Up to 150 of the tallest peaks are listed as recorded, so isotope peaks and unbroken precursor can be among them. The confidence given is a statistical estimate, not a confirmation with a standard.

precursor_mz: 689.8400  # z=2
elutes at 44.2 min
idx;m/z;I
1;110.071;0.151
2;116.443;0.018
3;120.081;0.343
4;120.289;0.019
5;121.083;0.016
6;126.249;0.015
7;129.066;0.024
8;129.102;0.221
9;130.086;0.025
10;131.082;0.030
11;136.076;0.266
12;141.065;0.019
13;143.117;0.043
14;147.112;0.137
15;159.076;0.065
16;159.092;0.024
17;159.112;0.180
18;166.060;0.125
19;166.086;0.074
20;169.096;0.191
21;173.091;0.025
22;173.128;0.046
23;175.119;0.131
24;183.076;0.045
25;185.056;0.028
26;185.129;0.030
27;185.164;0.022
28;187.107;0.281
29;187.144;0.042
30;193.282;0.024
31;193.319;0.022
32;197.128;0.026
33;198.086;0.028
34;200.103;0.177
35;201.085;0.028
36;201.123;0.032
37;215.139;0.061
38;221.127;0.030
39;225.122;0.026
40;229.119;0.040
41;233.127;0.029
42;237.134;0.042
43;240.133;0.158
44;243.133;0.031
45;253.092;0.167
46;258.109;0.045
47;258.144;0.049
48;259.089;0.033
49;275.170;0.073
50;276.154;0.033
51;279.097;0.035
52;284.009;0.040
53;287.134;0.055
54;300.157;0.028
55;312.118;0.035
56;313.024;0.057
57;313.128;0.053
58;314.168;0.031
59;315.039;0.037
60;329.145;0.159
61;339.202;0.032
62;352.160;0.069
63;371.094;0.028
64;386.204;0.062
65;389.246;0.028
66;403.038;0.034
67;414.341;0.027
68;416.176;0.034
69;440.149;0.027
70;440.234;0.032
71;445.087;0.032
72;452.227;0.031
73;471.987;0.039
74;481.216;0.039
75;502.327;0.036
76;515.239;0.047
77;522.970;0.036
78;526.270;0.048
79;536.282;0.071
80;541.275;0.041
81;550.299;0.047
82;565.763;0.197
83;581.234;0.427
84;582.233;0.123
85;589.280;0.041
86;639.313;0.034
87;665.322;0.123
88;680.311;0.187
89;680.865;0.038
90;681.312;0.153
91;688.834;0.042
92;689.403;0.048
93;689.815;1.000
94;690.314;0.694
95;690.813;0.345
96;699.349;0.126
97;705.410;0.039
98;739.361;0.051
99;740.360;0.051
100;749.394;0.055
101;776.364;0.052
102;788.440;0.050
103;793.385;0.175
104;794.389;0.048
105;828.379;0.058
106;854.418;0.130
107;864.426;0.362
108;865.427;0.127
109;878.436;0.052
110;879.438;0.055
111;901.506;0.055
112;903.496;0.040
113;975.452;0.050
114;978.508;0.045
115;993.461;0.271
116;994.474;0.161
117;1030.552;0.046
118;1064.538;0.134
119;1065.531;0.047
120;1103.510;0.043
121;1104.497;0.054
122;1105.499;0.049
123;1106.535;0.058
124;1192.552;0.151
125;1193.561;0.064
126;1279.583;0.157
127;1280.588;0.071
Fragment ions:
166.086,y1 +F
329.145,y2 +Y
581.234,y4 +HD
680.311,y5 +V
793.385,y6 +L
864.426,y7 +A
993.461,y8 +E
1192.552,y10 +AQ
1279.583,y11 +S
187.107,b2 +VS
258.144,b3 +A
386.204,b4 +Q
515.239,b5 +E
975.452,y8-H2O
1103.510,y9-H2O
1104.497,y9-NH3
169.096,b2-H2O
240.133,b3-H2O
159.112,a2
131.082,internal SA-CO
141.065,internal SA-H2O
159.076,internal SA
173.091,internal EA-CO
183.076,internal EA-H2O
185.129,internal AL
200.103,internal AQ
201.085,internal EA
237.134,internal VH
253.092,internal HD
258.109,internal QE
279.097,internal DY
287.134,internal SAQ
314.168,internal EAL
352.160,internal VHD
416.176,internal SAQE
110.071,imm. H
120.081,imm. F
136.076,imm. Y
121.083,imm. F M+1
582.233,y4 M+1
681.312,y5 M+1
794.389,y6 M+1
865.427,y7 M+1
1105.499,y9-NH3 M+1
1193.561,y10 M+1
1280.588,y11 M+1
Top candidate: VSAQEALVHDYF 0.90
Modified residues: none | Formula: C63H91N15O20 | Monoisotopic mass: 1377.6565 Da | Mass error: +6.5 ppm | Intensity explained: 47% | Cleavages seen: 10 of 11 | Protein match: Cyclin-dependent kinase 15 (CDK15, Q96Q40)

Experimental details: Organism: Homo sapiens. How were the ions fragmented? By HCD.